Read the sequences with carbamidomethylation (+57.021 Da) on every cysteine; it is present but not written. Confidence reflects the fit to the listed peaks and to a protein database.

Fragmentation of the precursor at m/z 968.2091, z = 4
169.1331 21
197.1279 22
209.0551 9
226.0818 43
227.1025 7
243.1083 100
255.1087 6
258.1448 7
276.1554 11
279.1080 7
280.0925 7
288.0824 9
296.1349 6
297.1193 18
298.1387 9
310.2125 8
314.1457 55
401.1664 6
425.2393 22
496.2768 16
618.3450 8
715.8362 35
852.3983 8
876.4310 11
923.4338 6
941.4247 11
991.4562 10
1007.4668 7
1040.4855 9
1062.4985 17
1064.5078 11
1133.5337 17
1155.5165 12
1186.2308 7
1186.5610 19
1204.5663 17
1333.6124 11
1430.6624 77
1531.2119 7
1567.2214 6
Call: NQAPVLDAPFANHLGN(deam)GYSASSNLPEAAADEEKVDEK
ID confidence: low
Lower-ranked matches: NQAPVLDAPFAN(deam)HLGNGYSASSNLPEAAADEEKVDEK - very low; NQAPVLDAPFANHLGNGYSASSN(deam)LPEAAADEEKVDEK - very low
Ions assigned (first sequence):
243.1083: b2
1430.6624: y13
314.1457: b3
226.0818: b2-NH3
715.8362: y13++
425.2393: internal-PVLD
197.1279: internal-PV
169.1331: internal-PV-CO
1186.5610: y11-H2O
297.1193: b3-NH3
1062.4985: y9
1204.5663: y11
1133.5337: y10
496.2768: internal-PVLDA
1155.5165: b23-NH3++
876.4310: y7
276.1554: y2
1333.6124: y12
991.4562: y8
298.1387: internal-PEA
618.3450: y5
310.2125: internal-PVL
258.1448: y2-H2O
1186.2308: y34+++
227.1025: internal-PE
1531.2119: y29++
296.1349: b3-H2O

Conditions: Species: Arabidopsis thaliana. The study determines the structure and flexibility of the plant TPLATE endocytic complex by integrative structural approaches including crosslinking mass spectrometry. The protein sample was treated with trypsin for digestion.